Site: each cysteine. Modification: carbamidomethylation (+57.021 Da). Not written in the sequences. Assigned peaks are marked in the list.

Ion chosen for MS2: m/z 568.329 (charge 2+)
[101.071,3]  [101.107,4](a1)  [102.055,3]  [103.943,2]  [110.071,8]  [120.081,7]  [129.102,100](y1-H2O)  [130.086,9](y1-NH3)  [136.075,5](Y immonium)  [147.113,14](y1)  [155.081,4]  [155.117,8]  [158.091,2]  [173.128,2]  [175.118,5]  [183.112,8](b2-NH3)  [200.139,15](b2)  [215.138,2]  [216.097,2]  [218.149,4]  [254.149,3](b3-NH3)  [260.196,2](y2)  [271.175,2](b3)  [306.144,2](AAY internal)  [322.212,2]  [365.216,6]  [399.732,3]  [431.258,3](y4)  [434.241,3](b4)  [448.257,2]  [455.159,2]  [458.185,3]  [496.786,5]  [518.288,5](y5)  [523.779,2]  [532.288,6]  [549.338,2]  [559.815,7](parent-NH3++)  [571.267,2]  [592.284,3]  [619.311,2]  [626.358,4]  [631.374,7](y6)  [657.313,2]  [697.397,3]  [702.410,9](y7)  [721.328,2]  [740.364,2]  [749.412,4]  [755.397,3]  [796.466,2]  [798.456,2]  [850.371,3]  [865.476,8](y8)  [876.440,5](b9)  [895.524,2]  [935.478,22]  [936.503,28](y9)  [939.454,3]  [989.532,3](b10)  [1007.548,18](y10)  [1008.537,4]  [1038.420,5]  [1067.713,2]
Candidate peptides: {"KAAYALSNGLK": "very high, 99%"}
Modifications: none | Formula: C51H86N14O15 | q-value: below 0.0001 | Stretches of unproven order: N8-G9
Another precursor seems to contribute: AKGEAEAIFAK [z=2] - 218.149 = y2; 365.216 = y3; 549.338 = y5; 657.313 = b7; 749.412 = y7; 935.478 = y9

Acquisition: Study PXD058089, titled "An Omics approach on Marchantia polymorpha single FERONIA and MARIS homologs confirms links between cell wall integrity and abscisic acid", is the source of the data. Species: Marchantia polymorpha. Sample details: run type: fraction series; material: thallus with rhizoids; pooled conditions: Tak-1, Tak-2, Mpfer-1, Mpmri-1; extract: strong cation exchange fractionation; fraction: SCX fraction 8. Protease for the digest: trypsin. Setup: Q Exactive Plus, HCD.